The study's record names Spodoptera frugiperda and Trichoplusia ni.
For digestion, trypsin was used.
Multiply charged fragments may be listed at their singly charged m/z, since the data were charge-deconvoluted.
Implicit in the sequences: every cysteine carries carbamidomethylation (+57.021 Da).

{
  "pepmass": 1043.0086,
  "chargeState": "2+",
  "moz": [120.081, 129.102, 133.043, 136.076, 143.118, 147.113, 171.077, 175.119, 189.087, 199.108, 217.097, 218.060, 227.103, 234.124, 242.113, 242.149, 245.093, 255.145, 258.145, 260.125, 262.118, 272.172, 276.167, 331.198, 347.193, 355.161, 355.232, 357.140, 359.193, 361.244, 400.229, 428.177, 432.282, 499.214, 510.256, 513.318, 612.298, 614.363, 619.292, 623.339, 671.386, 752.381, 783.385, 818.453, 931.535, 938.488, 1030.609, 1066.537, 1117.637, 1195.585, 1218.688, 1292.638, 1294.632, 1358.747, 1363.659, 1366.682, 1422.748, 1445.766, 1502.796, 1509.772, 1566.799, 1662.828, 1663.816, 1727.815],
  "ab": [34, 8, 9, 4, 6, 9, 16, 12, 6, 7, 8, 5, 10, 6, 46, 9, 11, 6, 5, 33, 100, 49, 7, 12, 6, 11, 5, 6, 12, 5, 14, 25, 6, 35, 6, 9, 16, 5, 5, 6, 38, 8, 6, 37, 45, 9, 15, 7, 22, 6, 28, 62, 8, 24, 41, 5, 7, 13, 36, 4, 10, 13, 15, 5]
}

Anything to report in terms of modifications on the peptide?
Yes (oxidation on M9).

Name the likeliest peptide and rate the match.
{"TSAVCGSGM(ox)TSVLFGTLQPR": 0.99}

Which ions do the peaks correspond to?
175.119 = y1, 272.172 = y2, 400.229 = y3, 513.318 = y4, 614.363 = y5, 671.386 = y6, 818.453 = y7, 931.535 = y8, 1030.609 = y9, 1117.637 = y10, 1218.688 = y11, 1422.748 = y13, 1509.772 = y14, 1566.799 = y15, 189.087 = b2, 260.125 = b3, 359.193 = b4, 255.145 = y2-NH3, 1358.747 = y13-CH4SO, 1502.796 = y15-CH4SO, 1662.828 = y16-CH4SO, 171.077 = b2-H2O, 242.113 = b3-H2O, 331.198 = a4, 218.060 = internal CG, 242.149 = internal LQ, 258.145 = internal SAV, 120.081 = Imm-F, 133.043 = Imm-C(cam)

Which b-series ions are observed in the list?
b2, b3 and b4.